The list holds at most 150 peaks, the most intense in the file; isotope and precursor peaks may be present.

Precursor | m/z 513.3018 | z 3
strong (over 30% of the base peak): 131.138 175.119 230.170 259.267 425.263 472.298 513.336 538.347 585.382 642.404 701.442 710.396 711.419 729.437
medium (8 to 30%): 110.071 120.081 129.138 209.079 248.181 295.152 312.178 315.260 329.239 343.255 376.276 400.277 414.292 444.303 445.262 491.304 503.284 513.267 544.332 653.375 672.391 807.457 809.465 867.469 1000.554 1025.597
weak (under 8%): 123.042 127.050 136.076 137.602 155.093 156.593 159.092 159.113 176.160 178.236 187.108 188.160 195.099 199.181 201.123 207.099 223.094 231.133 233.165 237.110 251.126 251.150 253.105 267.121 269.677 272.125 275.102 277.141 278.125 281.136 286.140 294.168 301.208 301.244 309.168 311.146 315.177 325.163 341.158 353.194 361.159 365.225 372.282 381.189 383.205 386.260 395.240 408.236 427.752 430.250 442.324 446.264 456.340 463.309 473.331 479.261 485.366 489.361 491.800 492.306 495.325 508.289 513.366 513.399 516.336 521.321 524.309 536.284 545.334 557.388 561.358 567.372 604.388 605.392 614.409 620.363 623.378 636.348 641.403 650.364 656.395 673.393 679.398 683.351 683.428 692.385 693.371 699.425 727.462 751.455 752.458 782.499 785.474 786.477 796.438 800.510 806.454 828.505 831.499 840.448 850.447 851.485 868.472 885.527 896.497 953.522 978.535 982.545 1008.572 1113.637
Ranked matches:
* (+229.16)-LELGSVGDIIHR - very strong
Theoretical neutral mass: 1536.8827 Da
Bonds covered: 11 of 11
Protein match: ATP-dependent 6-phosphofructokinase (pfkA, O34529)
Protein positions: 52-63
Species: Bacillus subtilis
Residues the ladder does not order: none
Labelled peaks:
y1: 175.119
y2: 312.178
y2++: 156.593
y3: 425.263
y4: 538.347
y4++: 269.677
y5: 653.375
y6: 710.396
y7: 809.465
y8: 896.497
y9: 953.522
b1: 343.255
b2: 472.298
b3: 585.382
b4: 642.404
b5: 729.437
b6: 828.505
b7: 885.527
b8: 1000.554
b9: 1113.637
y2-H2O: 294.168
y2-NH3: 295.152
y3-NH3: 408.236
y4-NH3: 521.321
y5-NH3: 636.348
y6-H2O: 692.385
y6-NH3: 693.371
b3-H2O: 567.372
b5-H2O: 711.419
b8-H2O: 982.545
a1: 315.260
a2: 444.303
a3: 557.388
a4: 614.409
a5: 701.442
a6: 800.510
SV-CO internal: 159.113
SV internal: 187.108
IH internal: 251.150
VGD internal: 272.125
GDI internal: 286.140
DIIH internal: 479.261
immonium H: 110.071
tag ion: 230.170
reporter: 129.138
reporter: 131.138
Probable second peptide in the scan: (+229.16)-TNVQIFLDK(+229.16) [z=3] - y1 376.276, b2 445.262, y2 491.304, b3 544.332, y3 604.388, b4 672.391, y4 751.455, b5 785.474

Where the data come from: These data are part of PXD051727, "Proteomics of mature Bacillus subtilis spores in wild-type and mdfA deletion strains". Species sampled: Bacillus subtilis PY79. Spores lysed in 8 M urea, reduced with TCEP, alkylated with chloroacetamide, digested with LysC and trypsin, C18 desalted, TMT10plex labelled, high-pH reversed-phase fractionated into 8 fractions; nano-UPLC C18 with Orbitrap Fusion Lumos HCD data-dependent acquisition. The sample: strain: PY79; material: mature spores; extract: high pH reversed-phase peptide fraction; fraction: 6. Cleaved with trypsin.